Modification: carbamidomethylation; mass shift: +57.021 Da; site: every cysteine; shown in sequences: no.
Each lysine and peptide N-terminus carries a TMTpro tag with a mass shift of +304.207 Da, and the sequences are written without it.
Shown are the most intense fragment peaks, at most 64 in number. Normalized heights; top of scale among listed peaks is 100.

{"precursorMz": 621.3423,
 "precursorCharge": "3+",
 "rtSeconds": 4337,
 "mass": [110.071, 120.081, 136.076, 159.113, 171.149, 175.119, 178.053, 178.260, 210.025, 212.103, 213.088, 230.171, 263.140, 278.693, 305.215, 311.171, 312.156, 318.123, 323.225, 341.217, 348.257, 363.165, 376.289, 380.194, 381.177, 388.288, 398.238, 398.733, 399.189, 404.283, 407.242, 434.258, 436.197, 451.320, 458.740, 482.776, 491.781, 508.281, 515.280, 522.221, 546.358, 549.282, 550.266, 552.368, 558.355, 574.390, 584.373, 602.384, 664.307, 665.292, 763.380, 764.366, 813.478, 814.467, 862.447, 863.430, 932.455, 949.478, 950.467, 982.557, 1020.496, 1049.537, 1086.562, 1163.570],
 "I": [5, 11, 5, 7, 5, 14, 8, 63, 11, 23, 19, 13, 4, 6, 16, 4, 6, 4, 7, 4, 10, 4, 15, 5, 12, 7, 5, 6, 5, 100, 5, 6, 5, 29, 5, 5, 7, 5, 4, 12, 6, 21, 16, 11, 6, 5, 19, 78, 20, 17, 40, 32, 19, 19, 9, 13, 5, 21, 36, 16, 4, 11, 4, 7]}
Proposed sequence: VPTPN[Deamidated]VSVVDLTCR
Probability correct: 85%
Runners-up: none in contention
Monoisotopic mass: 1860.9940 Da; Bond coverage: 11 of 13; Observed mass: 1861.005 Da; Order taken from the database: P2-T3, T12-C13
Ions assigned: y1+ 175.12, internal-PN[Deamidated] 213.09, intact tag 305.22, internal-PN[Deamidated]V 312.16, y2-NH3+ 318.12, a1+ 376.29, internal-PN[Deamidated]VS 399.19, b1+ 404.28, y3+ 436.20, y4+ 549.28, a3+ 574.39, b3-H2O+ 584.37, b3+ 602.38, y5+ 664.31, y6+ 763.38, b5+ 814.47, y7+ 862.45, y8-NH3+ 932.46, y8+ 949.48, b7-H2O+ 982.56, y10+ 1163.57

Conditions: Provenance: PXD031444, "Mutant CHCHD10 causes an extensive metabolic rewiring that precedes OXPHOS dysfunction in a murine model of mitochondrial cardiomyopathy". The sample material stems from Mus musculus. The sample: material: heart. Digestion protease: trypsin. Spectra from Orbitrap Fusion Lumos, fragmentation method HCD.